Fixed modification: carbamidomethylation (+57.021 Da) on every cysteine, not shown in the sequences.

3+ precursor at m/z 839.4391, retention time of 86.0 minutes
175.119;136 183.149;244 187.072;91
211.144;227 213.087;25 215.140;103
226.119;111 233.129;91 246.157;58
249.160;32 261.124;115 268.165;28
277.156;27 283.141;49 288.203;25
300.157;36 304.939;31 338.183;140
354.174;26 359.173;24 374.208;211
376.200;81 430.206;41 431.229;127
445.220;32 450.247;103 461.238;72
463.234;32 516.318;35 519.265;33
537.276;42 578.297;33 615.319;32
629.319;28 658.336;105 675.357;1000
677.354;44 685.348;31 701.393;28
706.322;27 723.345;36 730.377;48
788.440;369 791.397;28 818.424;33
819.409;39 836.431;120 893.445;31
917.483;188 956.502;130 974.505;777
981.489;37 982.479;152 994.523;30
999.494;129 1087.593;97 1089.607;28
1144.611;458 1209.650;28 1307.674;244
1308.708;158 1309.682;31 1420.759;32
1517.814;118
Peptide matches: {"FGK[Carbamyl]SPYLYPLYGLGELPQGFAR": "moderate, 75%", "[Carbamyl]-FGKSPYLYPLYGLGELPQGFAR": "very low, 15%"}
Observed mass: 2515.295 Da
Fragment assignments for the first candidate:
y1 175.119
int. PL-CO 183.149
int. GE 187.072
int. PL 211.144
int. PQ 226.119
int. PY-CO 233.129
y2 246.157
int. YL-CO 249.160
int. PY 261.124
int. YL 277.156
int. PQG 283.141
int. LGE 300.157
y6²⁺ 338.183
b3-NH3 359.173
int. PYL 374.208
b3 376.200
int. PQGF 430.206
int. PLYG 431.229
b4-H2O 445.220
y4 450.247
int. SPYL 461.238
b4 463.234
y6-NH3 658.336
y6 675.357
b6-NH3 706.322
b6 723.345
y7 788.440
b7-H2O 818.424
b7-NH3 819.409
b7 836.431
y8 917.483
y9-H2O 956.502
y9 974.505
b8-H2O 981.489
b8 999.494
y10 1087.593
y11 1144.611
y12 1307.674
y13 1420.759
y14 1517.814

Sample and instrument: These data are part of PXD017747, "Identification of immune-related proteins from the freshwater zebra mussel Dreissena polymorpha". This one is from Dreissena polymorpha. Enzyme used for proteolysis: trypsin. Instrument of acquisition: Q Exactive HF.